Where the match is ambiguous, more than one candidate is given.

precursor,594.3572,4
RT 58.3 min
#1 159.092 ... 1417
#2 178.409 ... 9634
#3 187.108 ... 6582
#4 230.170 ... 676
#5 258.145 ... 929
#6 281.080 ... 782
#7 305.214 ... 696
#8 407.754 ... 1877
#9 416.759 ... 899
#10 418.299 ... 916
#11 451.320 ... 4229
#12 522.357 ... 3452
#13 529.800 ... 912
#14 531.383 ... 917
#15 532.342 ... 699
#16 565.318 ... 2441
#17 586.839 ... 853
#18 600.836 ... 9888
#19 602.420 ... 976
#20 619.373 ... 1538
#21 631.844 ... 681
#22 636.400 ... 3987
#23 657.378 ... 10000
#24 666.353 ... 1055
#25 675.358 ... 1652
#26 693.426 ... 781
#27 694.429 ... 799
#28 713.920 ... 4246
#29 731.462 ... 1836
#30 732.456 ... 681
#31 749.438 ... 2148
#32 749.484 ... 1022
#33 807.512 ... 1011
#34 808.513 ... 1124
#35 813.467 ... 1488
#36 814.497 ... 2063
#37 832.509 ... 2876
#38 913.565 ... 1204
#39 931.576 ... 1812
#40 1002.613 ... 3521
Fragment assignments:
y1 451.32
y2 522.36
y3 636.40
y4 749.48
b7^2+ 529.80
b8^2+ 565.32
b9^2+ 600.84
b10^2+ 657.38
b11^2+ 713.92
b12^2+ 749.44
b13^2+ 813.47
y3-NH3 619.37
y4-NH3 732.46
tag ion 305.21
Best match: (tmtpro)-SRDPAVQAAILAQLNAK(tmtpro) (high)
Modified residues: a TMTpro tag on the N-terminus and a TMTpro tag on K17; Elemental formula: C92[13C]14H182N26[15N]4O30; Theoretical neutral mass: 2373.3989 Da; Mass error: +0.3 ppm; Intensity explained: 50%; Backbone bonds with an ion: 10 of 16

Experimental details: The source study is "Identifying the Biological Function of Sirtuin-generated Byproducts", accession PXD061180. In terms of species, the sample is from Homo sapiens. Recorded for this sample: strain: HCT116; material: cell lysate; extract: soluble fraction after 48-58 °C heat gradient; multiplexed treatments: water control, O-acetyl-ADP-ribose, ADP-ribose, nicotinamide, NAD, AMP (1 mM each). Cleavage enzyme: trypsin. Measured on Orbitrap Fusion Lumos (HCD).